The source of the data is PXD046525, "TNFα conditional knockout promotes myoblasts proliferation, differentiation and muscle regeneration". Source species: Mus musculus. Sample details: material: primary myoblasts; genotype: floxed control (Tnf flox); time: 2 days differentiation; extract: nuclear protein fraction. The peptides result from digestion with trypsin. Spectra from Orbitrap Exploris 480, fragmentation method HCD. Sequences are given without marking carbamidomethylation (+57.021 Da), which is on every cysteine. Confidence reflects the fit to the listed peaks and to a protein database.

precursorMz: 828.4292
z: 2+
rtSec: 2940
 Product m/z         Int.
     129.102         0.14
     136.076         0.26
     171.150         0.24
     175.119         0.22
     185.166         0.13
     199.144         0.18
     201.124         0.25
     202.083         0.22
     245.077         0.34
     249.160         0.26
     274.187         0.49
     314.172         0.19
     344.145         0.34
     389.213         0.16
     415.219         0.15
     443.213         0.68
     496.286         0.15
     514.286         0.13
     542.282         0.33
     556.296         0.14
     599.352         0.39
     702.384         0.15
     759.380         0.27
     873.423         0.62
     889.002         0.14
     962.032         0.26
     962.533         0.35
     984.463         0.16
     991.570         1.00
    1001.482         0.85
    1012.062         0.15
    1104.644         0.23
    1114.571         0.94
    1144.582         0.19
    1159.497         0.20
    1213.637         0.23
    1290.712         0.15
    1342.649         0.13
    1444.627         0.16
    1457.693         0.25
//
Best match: VVDEVIQNCPIDVR
Assignment confidence: 0.99
Lower-ranked matches: none
Chemical formula: C70H118N20O24S
Precursor mass error: +5.4 ppm
Bonds covered: 11 of 13
Species: Mus musculus
What each peak is: {"1114.57": "y9", "1001.48": "y8", "443.21": "b4", "873.42": "y7", "274.19": "y2", "599.35": "y5", "344.15": "int(VDE)", "245.08": "int(DE)", "542.28": "b5", "759.38": "y6", "1457.69": "y12", "171.15": "a2", "1213.64": "y10", "175.12": "y1", "314.17": "b3", "199.14": "b2", "984.46": "y8-17", "389.21": "y3", "415.22": "a4", "514.29": "a5"}